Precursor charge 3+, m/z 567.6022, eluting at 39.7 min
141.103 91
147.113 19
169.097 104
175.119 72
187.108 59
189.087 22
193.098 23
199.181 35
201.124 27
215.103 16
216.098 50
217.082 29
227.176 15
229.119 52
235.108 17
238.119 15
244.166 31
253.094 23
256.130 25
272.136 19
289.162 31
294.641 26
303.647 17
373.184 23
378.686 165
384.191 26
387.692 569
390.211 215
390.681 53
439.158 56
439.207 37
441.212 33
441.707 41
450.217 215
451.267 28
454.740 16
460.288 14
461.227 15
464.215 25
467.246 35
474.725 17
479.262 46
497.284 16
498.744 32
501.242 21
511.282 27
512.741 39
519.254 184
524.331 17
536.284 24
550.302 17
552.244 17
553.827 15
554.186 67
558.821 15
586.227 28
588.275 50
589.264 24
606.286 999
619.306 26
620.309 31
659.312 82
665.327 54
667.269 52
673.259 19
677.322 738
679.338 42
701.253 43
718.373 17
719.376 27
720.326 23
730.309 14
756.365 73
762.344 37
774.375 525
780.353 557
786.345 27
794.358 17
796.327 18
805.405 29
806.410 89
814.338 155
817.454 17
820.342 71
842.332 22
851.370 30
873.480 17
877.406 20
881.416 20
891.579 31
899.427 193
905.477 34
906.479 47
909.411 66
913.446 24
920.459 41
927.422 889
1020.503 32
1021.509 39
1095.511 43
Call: ILDHGEDFPASETNR
Est. probability: 99%
Elemental formula: C72H109N21O27
Calculated mass: 1699.7802 Da
Error: +2.7 ppm
Explained intensity: 77%
Bonds covered: 13 of 14
Taxon: Cricetulus griseus
Residues whose order the peaks leave open: D3-H4
Peak identities:
- 175.119: y1 +R
- 289.162: y2 +N
- 390.211: y3 +T
- 519.254: y4 +E
- 606.286: y5 +S
- 303.647: y5++
- 677.322: y6 +A
- 774.375: y7 +P
- 387.692: y7++
- 461.227: y8++ +F
- 794.358: y14++
- 227.176: b2 +IL
- 479.262: b4 +DH
- 536.284: b5 +G
- 665.327: b6 +E
- 780.353: b7 +D
- 390.681: b7++
- 927.422: b8 +F
- 464.215: b8++
- 512.741: b9++ +P
- 1095.511: b10 +A
- 272.136: y2-NH3
- 373.184: y3-NH3
- 501.242: y4-H2O
- 588.275: y5-H2O
- 589.264: y5-NH3
- 294.641: y5-H2O++
- 659.312: y6-H2O
- 756.365: y7-H2O
- 378.686: y7-H2O++
- 762.344: b7-H2O
- 909.411: b8-H2O
- 199.181: a2
- 451.267: a4
- 899.427: a8
- 141.103: int(PA-CO)
- 169.097: int(PA)
- 189.087: int(SE-CO)
- 201.124: int(LD-CO)
- 216.098: int(TN)
- 217.082: int(SE)
- 229.119: int(LD)
- 238.119: int(PAS-H2O)
- 253.094: int(DH)
- 256.130: int(PAS)
- 439.158: int(DHGE)

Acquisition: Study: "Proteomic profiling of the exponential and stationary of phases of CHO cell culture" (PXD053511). The specimen is from Cricetulus griseus. Conditions of this sample: strain: CHO-K1GS (non-antibody producing); material: cell pellet; medium: CD FortiCHO with 4 mM L-glutamine; treatment: cycloheximide before harvest; dose: 100 µg/ml for 5 min; time: 96 h (exponential phase). Enzymatic digestion was performed using trypsin. Run on Orbitrap Eclipse, fragmented with HCD.